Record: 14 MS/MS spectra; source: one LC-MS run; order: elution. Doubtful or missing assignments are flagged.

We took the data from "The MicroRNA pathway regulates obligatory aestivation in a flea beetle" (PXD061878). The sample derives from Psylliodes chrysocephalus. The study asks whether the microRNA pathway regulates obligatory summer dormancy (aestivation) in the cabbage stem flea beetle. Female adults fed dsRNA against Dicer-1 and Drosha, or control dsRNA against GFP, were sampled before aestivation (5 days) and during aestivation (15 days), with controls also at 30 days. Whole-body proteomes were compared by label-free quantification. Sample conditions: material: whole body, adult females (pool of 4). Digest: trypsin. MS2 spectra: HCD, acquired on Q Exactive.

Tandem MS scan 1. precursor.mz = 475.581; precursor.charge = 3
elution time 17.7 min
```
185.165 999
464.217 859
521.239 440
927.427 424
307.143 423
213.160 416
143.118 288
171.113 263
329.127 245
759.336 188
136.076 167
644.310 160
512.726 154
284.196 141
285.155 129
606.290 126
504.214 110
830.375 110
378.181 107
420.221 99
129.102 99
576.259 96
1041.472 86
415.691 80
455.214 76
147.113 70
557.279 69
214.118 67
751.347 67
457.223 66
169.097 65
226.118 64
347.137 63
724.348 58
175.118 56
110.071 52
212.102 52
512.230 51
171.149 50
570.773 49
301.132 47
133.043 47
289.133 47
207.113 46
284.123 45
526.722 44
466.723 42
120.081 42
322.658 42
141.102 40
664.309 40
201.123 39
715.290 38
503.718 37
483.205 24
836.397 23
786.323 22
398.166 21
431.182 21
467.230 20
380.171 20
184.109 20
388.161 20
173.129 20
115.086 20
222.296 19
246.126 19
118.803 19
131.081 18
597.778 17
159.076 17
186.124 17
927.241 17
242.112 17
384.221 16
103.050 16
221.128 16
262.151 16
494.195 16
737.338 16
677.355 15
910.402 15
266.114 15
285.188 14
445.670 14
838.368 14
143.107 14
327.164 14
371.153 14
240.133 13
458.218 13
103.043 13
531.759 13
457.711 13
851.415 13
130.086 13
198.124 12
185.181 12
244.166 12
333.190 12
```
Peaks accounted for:
y1 +R	175.12
y2 +S	262.15
y3 +A	333.19
y4 +S	420.22
y5 +H	557.28
y6 +S	644.31
y6++	322.66
y7 +D	759.34
y7++	380.17
y8 +A	830.38
y8++	415.69
y9 +P	927.43
y9++	464.22
y10 +N	1041.47
y10++	521.24
y11++ +V	570.77
y12++ +A	606.29
b2 +LV	213.16
b3 +A	284.20
y9-NH3	910.40
y9-H2O++	455.21
y10-H2O++	512.23
y10-NH3++	512.73
y12-NH3++	597.78
a2	185.17
int. SA-CO	131.08
int. PA-CO	141.10
int. VA-CO	143.12
int. SA	159.08
int. PA	169.10
int. VA	171.11
int. NP-CO	184.11
int. VN-CO	186.12
int. NP	212.10
int. VN	214.12
int. PAD	284.12
int. AVN	285.16
int. PADS	371.15
int. VAVN	384.22
int. NPAD	398.17
immonium H	110.07
Suggested sequence: LVAVNPADSHSASR at M+1, 0.99

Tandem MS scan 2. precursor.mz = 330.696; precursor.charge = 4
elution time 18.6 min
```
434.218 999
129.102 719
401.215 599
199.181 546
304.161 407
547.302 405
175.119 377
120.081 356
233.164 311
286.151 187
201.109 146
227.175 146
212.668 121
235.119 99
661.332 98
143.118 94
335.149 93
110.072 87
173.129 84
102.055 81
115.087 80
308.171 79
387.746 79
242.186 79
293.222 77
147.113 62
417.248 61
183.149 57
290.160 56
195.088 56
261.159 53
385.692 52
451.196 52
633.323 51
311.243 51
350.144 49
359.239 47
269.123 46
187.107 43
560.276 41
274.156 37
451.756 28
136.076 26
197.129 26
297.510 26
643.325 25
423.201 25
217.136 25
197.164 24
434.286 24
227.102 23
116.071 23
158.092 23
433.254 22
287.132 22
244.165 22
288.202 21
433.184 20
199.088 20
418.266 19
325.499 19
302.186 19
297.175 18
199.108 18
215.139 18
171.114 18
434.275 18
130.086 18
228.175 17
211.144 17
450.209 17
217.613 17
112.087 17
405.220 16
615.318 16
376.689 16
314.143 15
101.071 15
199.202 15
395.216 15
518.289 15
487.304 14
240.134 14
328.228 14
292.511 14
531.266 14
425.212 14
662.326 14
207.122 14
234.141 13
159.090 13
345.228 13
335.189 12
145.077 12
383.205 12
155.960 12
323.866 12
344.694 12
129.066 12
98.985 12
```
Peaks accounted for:
y1 +R	175.12
y2 +E	304.16
y3 +L	417.25
y4 +T	518.29
y5 +D	633.32
y6++ +H	385.69
y7++ +P	434.22
b2 +LK	242.19
b8++	451.76
y1-NH3	158.09
y2-H2O	286.15
y2-NH3	287.13
y5-H2O	615.32
y6-H2O++	376.69
y7-H2O++	425.21
a3	311.24
int. PHD	350.14
int. PHDT	451.20
int. PLPHDT	661.33
immonium E	102.06
immonium H	110.07
immonium R-NH3	112.09
Suggested sequence: LKPLPHDTLER at M+1, 0.90

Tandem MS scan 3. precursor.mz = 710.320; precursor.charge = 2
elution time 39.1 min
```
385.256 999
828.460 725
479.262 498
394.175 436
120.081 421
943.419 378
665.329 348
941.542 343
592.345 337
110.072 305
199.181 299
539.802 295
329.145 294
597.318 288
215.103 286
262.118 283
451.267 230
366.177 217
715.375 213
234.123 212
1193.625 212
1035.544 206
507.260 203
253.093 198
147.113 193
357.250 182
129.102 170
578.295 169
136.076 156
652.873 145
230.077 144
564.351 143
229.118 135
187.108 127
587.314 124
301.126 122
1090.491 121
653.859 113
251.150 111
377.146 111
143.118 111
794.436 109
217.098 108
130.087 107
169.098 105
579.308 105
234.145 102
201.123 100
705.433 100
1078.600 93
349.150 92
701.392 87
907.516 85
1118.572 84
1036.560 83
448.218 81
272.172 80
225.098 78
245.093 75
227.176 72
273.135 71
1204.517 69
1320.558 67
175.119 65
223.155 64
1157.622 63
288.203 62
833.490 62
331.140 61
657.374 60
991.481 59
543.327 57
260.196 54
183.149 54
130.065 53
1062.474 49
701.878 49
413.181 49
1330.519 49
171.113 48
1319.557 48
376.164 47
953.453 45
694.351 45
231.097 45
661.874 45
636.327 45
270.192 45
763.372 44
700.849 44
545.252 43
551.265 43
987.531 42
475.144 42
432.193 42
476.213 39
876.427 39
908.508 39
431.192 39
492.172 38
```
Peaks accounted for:
y1 +K	147.11
y2 +S	234.15
y3 +C(cam)	394.18
y4 +L	507.26
y5 +A	578.30
y6 +S	665.33
y8 +DY	943.42
y9 +F	1090.49
y11 +DN	1319.56
b2 +VD	215.10
b3 +N	329.15
b4 +F	476.21
y1-H2O	129.10
y1-NH3	130.09
y3-H2O	376.16
y3-NH3	377.15
a2	187.11
a4	448.22
int. SALC(cam)	432.19
int. DNFD	492.17
immonium F	120.08
immonium Y	136.08
y11 13C	1320.56
Suggested sequence: VDNFDYSALC(cam)SK at M+1, 0.99

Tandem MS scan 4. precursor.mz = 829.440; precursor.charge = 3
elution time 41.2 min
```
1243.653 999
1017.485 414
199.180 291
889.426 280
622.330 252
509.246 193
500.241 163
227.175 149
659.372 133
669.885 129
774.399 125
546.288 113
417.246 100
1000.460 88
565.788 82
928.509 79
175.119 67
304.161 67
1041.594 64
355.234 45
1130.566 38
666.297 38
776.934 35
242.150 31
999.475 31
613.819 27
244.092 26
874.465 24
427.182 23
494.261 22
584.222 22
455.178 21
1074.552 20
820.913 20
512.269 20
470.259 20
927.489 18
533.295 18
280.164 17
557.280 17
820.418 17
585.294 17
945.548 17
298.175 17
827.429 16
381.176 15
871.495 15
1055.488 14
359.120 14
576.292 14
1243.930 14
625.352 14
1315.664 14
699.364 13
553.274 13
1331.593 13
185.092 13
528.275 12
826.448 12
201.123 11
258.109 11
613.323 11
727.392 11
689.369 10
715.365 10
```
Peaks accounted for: nothing assigned
Suggested sequence: unassigned

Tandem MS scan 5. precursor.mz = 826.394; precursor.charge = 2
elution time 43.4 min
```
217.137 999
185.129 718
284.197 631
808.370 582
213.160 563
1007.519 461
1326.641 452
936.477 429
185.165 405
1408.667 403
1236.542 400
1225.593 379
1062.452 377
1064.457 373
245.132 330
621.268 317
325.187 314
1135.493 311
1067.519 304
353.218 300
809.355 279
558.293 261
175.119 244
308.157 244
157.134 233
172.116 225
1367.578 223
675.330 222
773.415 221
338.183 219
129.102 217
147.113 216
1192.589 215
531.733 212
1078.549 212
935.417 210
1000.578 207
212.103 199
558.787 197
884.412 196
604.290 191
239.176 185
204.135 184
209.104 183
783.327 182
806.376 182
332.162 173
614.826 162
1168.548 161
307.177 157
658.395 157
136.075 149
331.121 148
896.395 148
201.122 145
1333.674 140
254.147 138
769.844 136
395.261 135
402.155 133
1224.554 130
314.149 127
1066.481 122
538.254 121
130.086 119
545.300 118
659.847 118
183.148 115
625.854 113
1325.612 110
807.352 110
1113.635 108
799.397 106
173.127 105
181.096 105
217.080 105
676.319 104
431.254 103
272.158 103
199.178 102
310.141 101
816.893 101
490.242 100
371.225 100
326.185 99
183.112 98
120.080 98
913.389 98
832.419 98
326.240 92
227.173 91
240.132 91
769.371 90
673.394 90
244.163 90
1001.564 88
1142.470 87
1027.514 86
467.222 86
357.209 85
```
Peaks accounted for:
y1 +K	147.11
y5	604.29
y6 +A	675.33
y7 +M	806.38
y8 +E	935.42
y9 +E	1064.46
y10 +A	1135.49
y11 +T	1236.54
y12 +M	1367.58
b2 +LA	185.13
b3 +V	284.20
y1-H2O	129.10
y1-NH3	130.09
a2	157.13
int. VMT	332.16
Suggested sequence: LAVMTAEEMANDEVK at M+1, 0.99

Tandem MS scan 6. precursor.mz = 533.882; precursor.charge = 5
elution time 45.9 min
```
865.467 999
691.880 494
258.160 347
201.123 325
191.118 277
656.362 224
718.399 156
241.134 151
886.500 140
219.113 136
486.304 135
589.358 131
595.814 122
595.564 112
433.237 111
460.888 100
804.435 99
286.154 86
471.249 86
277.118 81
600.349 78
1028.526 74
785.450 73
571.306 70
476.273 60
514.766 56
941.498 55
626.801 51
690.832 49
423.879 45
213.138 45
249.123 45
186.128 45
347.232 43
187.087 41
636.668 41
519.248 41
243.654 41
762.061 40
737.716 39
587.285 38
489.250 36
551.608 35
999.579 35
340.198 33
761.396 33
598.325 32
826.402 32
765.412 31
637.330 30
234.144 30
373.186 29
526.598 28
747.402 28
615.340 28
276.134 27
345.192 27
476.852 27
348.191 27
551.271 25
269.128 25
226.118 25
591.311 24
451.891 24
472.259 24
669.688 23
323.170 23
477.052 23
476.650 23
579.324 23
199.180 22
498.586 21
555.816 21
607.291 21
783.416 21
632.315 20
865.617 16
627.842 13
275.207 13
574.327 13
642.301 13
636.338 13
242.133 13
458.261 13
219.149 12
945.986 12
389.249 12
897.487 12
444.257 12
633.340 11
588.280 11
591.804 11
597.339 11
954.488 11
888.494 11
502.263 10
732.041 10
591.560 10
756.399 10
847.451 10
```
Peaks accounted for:
y2 +KK	275.21
y3 +N	389.25
y4 +P	486.30
y4++	243.65
y5 +E	615.34
y7 +GL	785.45
y8 +T	886.50
y9 +I	999.58
y16+++	598.33
y17++ +D	954.49
y17+++	636.67
y18+++ +V	669.69
y20+++ +GF	737.72
y21+++ +A	761.40
y22^5 +P	476.65
b2 +WV	286.15
y5-H2O	597.34
y10-NH3++	555.82
y17-NH3++	945.99
a2	258.16
y22^5 13C	476.85
y22^5 13C2	477.05
Suggested sequence: WVPAGFVDGDKLDHQITGLEPNKK at M+1, 0.98

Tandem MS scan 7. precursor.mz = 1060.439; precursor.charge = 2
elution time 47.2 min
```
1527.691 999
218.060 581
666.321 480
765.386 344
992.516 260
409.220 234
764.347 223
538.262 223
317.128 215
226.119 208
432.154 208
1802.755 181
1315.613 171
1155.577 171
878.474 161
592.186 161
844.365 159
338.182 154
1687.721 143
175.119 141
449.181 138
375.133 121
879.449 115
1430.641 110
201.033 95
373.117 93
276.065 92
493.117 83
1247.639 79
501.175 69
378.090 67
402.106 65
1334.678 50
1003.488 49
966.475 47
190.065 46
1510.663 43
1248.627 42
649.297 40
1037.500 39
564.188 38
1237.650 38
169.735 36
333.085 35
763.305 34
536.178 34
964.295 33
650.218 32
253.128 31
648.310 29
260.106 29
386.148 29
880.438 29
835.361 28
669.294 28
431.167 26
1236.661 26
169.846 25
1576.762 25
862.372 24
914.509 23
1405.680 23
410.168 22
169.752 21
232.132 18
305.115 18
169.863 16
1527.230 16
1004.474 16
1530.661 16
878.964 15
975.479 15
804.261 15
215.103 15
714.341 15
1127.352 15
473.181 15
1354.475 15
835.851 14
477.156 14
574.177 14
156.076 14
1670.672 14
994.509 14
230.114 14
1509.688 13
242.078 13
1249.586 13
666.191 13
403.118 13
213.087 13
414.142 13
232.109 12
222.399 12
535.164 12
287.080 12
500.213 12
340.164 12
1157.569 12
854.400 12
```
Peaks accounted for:
y1 +R	175.12
y2 +Y	338.18
y3 +A	409.22
y4 +E	538.26
y5 +Q	666.32
y6 +V	765.39
y7 +L	878.47
y8 +N	992.52
y9 +Y	1155.58
y10 +C(cam)	1315.61
y11 +D	1430.64
y12 +P	1527.69
y12++	764.35
y13 +C(cam)	1687.72
y13++	844.37
y14 +D	1802.76
b2 +GC(cam)	218.06
b3 +V	317.13
b4 +D	432.15
b5 +C(cam)	592.19
b7 +PD	804.26
b8 +C(cam)	964.30
b9 +Y	1127.35
b11 +NL	1354.48
y5-H2O	648.31
y5-NH3	649.30
y12-H2O	1509.69
y12-NH3	1510.66
y13-H2O++	835.36
y13-NH3++	835.85
b4-H2O	414.14
b5-H2O	574.18
a2	190.07
a5	564.19
int. PD	213.09
int. VD	215.10
int. C(cam)V	260.11
int. DC(cam)	276.07
int. DC(cam)P	373.12
int. C(cam)VD	375.13
int. C(cam)VDC(cam)	535.16
int. PDC(cam)Y	536.18
int. PDC(cam)YNL	763.31
Suggested sequence: GC(cam)VDC(cam)PDC(cam)YNLVQEAYR at M+1, 0.99

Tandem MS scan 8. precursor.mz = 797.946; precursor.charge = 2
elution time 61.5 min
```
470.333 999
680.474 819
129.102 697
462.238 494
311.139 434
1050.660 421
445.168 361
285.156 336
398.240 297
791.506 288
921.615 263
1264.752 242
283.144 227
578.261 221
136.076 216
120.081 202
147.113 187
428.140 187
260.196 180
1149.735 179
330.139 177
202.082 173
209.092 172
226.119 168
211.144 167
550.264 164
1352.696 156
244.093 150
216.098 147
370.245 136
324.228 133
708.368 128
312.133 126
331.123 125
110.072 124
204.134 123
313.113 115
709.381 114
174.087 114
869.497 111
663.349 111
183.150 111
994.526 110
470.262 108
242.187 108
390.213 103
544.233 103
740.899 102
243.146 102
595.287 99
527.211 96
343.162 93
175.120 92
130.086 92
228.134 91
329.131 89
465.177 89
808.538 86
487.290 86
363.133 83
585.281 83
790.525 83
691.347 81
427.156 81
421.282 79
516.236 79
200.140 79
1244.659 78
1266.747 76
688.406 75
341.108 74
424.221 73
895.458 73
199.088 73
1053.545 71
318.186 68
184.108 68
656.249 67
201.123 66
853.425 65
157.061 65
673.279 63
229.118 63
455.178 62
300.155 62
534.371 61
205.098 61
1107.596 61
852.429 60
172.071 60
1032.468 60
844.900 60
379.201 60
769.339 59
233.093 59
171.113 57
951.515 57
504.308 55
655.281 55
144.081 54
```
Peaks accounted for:
y1 +K	147.11
y2 +L	260.20
y4 +PL	470.33
y6 +PL	680.47
y7 +Q	808.54
y8 +L	921.62
y9 +E	1050.66
y10 +V	1149.74
y11 +D	1264.75
b2 +NS	202.08
b3 +Q	330.14
b4 +D	445.17
b5 +V	544.23
b6 +E	673.28
y1-H2O	129.10
y1-NH3	130.09
y2-H2O	242.19
y7-NH3	791.51
y12-NH3++	688.41
b3-H2O	312.13
b3-NH3	313.11
b4-H2O	427.16
b4-NH3	428.14
b5-NH3	527.21
b6-NH3	656.25
b7-NH3	769.34
a2	174.09
int. LPL	324.23
int. SQD	331.12
int. QDV	343.16
int. PLPL	421.28
int. VELQ	470.26
Suggested sequence: NSQDVELQPLPLLK at M+1, 0.99

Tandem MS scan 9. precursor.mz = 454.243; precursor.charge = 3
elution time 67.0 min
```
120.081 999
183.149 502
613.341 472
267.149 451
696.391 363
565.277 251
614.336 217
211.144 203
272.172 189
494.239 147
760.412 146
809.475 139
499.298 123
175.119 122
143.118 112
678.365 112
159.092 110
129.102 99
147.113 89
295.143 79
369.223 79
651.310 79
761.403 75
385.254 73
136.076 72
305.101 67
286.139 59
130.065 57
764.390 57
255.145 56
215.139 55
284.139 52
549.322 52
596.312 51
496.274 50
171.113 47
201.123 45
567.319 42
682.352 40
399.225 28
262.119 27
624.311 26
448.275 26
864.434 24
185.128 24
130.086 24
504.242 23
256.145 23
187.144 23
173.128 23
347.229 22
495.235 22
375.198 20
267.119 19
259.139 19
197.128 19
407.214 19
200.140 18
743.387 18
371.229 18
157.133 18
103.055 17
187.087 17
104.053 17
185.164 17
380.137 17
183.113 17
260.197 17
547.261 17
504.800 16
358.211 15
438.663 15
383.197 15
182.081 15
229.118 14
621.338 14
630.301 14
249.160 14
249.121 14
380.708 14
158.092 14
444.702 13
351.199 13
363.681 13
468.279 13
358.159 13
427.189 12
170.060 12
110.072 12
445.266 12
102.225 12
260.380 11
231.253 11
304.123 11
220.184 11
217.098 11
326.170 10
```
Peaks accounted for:
y1 +R	175.12
y3 +MT	407.21
y4 +S	494.24
y5 +A	565.28
y6 +L	678.37
y7 +W	864.43
b2 +VA	171.11
b3 +D	286.14
b4 +L	399.23
b5 +P	496.27
b6 +W	682.35
y1-NH3	158.09
y2-NH3	259.14
y5-H2O	547.26
a2	143.12
a4	371.23
a5	468.28
immonium M	104.05
immonium W	159.09
Suggested sequence: VADLPWLASMTR at M+1, 0.99

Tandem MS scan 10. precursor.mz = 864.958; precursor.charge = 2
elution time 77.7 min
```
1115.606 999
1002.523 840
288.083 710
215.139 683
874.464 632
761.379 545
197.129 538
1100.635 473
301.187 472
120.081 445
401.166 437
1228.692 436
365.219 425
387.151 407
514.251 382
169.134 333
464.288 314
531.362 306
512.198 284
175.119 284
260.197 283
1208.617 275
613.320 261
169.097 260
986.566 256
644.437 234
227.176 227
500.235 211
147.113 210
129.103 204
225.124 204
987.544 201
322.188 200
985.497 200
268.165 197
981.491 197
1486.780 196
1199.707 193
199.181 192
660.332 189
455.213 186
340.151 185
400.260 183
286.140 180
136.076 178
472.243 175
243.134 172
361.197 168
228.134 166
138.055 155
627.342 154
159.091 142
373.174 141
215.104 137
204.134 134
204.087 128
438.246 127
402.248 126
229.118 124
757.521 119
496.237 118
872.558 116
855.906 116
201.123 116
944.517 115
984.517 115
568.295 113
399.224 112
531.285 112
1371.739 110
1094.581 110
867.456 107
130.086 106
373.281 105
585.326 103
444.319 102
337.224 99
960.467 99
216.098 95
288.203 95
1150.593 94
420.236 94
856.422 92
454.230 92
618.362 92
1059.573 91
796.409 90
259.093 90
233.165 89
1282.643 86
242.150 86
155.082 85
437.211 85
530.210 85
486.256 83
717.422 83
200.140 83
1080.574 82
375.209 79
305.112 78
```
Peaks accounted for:
y1 +R	175.12
y2 +L	288.20
y3 +N	402.25
y4 +E	531.29
y5 +E	660.33
y6 +T	761.38
y7 +L	874.46
y8 +Q	1002.52
y9 +L	1115.61
y10 +L	1228.69
b2 +VD	215.10
b4 +GD	387.15
b5 +L	500.24
b6 +L	613.32
y8-H2O	984.52
y8-NH3	985.50
a5	472.24
a6	585.33
int. GDL	286.14
int. DGD	288.08
int. GDLL	399.22
int. DGDL	401.17
Suggested sequence: VDGDLLLQLTEENLR at M+1, 0.90

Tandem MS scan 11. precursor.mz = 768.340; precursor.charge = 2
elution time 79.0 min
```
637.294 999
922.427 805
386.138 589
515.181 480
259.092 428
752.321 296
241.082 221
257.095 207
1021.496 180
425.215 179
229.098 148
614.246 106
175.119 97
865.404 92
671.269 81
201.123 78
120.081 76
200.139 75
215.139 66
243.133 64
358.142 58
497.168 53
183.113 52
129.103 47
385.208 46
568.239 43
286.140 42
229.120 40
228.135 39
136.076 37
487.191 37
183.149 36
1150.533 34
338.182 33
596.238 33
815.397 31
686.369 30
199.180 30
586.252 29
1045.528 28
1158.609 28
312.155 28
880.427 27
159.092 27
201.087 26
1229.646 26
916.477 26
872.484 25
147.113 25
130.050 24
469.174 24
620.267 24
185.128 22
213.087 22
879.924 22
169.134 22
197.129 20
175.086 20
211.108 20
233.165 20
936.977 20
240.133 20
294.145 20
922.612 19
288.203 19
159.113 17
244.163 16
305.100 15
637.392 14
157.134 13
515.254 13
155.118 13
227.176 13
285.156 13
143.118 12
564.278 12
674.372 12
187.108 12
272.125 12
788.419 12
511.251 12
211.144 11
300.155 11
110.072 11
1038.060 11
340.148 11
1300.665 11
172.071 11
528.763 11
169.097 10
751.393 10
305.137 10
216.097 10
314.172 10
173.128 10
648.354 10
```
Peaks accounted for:
y1 +R	175.12
y2 +Y	338.18
y3 +S	425.22
y5 +PD	637.29
y6 +D	752.32
y7 +L	865.40
y8 +G	922.43
y9 +V	1021.50
y9++	511.25
y10 +E	1150.53
b2 +C(pyrocam)L	257.10
b3 +E	386.14
b4 +E	515.18
b5 +V	614.25
b6 +G	671.27
y5-NH3	620.27
b4-H2O	497.17
b5-H2O	596.24
a2	229.10
a3	358.14
a5	586.25
int. EV-CO	201.12
int. EV-H2O	211.11
int. DP	213.09
int. LE-CO	215.14
int. EV	229.12
int. EE-H2O	241.08
int. LE	243.13
int. EE	259.09
int. EVG	286.14
int. VGLD	385.21
immonium Y	136.08
Suggested sequence: C(pyrocam)LEEVGLDPDSYR, 0.75

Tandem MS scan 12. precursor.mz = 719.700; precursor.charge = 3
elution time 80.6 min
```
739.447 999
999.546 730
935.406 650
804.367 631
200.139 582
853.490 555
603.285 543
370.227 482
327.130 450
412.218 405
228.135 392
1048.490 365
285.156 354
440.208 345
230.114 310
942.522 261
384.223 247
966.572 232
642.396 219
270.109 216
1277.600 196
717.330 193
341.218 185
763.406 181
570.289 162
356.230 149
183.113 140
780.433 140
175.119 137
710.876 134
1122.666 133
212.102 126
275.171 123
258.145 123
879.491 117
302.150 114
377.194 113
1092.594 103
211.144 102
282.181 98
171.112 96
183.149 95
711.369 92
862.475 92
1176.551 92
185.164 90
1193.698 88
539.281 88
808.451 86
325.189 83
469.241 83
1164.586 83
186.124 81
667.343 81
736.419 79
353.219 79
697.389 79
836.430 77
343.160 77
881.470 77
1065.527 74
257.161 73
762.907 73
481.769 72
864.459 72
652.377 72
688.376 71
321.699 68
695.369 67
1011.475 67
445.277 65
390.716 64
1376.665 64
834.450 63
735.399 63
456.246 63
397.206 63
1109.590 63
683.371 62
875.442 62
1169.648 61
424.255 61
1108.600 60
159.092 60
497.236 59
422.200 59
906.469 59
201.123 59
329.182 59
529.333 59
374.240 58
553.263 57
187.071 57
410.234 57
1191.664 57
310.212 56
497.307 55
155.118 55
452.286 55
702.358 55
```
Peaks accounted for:
y1 +R	175.12
y3 +AM	377.19
y5++ +PE	302.15
y6 +N	717.33
y7 +S	804.37
y8 +M	935.41
y9 +L	1048.49
y10 +Q	1176.55
y11 +T	1277.60
y12 +V	1376.67
b2 +NL	228.14
b3 +L	341.22
b4 +D	456.25
b5 +N	570.29
b6 +P	667.34
b7 +L	780.43
b8 +V	879.49
b10 +TQ	1108.60
b5-NH3	553.26
b7-NH3	763.41
b8-NH3	862.48
a2	200.14
int. PLV	310.21
int. NPL	325.19
int. DNP	327.13
int. VTQ	329.18
int. LDN	343.16
int. NPLV	424.26
Suggested sequence: NLLDNPLVTQLMSNPEAMR at M+1, 0.99

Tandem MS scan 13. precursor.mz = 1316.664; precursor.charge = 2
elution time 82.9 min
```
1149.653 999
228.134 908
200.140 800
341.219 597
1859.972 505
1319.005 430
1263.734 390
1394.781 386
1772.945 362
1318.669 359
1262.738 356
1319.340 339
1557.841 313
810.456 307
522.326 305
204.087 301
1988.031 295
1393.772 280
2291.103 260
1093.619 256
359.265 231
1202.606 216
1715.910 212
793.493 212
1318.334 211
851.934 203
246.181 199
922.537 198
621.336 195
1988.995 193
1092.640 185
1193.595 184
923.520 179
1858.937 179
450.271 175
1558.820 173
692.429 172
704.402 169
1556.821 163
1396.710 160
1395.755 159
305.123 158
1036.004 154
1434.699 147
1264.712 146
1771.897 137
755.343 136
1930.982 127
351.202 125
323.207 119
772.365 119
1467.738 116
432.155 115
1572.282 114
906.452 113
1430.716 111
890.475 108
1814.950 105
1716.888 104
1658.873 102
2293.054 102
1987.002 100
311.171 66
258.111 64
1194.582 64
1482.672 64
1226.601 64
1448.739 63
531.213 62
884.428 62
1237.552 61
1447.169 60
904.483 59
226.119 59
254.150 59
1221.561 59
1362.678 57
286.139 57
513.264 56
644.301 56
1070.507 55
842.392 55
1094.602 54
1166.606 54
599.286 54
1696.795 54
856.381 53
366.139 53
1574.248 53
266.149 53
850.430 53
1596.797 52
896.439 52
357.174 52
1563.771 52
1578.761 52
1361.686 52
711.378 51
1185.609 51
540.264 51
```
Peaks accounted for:
y2 +VK	246.18
y3 +L	359.27
y4 +Y	522.33
y6 +GL	692.43
y7 +T	793.49
y8 +E	922.54
y10 +GL	1092.64
y11 +G	1149.65
y12 +I	1262.74
y13 +M	1393.77
y14 +Y	1556.82
y17 +GGT	1771.90
y18 +S	1858.94
y20 +GA	1987.00
b2 +NL	228.13
b3 +I	341.22
b5 +N(deam)G	513.26
b6 +M	644.30
b8 +GA	772.37
b13	1237.55
y24-NH3++	1193.60
b3-H2O	323.21
b8-NH3	755.34
a2	200.14
int. IN(deam)G	286.14
int. GGLE	357.17
y12 13C	1263.73
y13 13C	1394.78
Suggested sequence: NLIN(deam)GMGASGGTYMIGGLETGLYLVK at M+2, 0.90

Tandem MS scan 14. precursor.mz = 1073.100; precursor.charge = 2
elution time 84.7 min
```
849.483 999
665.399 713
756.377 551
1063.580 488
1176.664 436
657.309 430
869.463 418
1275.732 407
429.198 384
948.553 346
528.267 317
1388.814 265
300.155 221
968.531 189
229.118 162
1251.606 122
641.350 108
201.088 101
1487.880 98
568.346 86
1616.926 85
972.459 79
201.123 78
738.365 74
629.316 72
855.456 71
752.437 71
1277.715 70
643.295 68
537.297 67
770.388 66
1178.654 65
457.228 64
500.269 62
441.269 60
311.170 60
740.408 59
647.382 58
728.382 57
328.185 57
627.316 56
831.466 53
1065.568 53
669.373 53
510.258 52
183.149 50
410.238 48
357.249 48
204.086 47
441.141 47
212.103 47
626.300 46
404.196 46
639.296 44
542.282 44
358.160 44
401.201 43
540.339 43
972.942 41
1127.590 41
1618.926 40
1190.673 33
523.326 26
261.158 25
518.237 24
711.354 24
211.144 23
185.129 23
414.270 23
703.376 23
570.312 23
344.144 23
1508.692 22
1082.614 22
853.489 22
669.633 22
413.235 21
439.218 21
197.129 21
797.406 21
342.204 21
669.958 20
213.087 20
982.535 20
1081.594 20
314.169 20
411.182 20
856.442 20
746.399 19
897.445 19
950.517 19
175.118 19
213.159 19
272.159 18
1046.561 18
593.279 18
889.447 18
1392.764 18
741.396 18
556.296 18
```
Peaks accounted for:
y3 +PLK	357.25
y4 +G	414.27
y6 +PG	568.35
y7 +P	665.40
y8 +S	752.44
y9 +P	849.48
y10 +V	948.55
y11 +D	1063.58
y12 +L	1176.66
y13 +V	1275.73
y14 +I	1388.81
y15 +V	1487.88
y16 +E	1616.93
b2 +DI	229.12
b3 +A	300.16
b4 +E	429.20
b5 +V	528.27
b6 +E	657.31
b7 +V	756.38
b8 +I	869.46
b9 +V	968.53
b13	1392.76
y9-H2O	831.47
y11-NH3	1046.56
b5-H2O	510.26
b6-H2O	639.30
b7-H2O	738.37
b9-H2O	950.52
a2	201.12
a3	272.16
a4	401.20
a5	500.27
a6	629.32
a7	728.38
int. PL-CO	183.15
int. IA	185.13
int. VP	197.13
int. AE	201.09
int. PL	211.14
int. PGG	212.10
int. VI	213.16
int. IAE	314.17
int. VEV	328.19
int. EVI	342.20
int. EVE	358.16
int. VEVI	441.27
int. EVEV	457.23
Suggested sequence: DIAEVEVIVLDVPSPPGGPLK at M+1, 0.99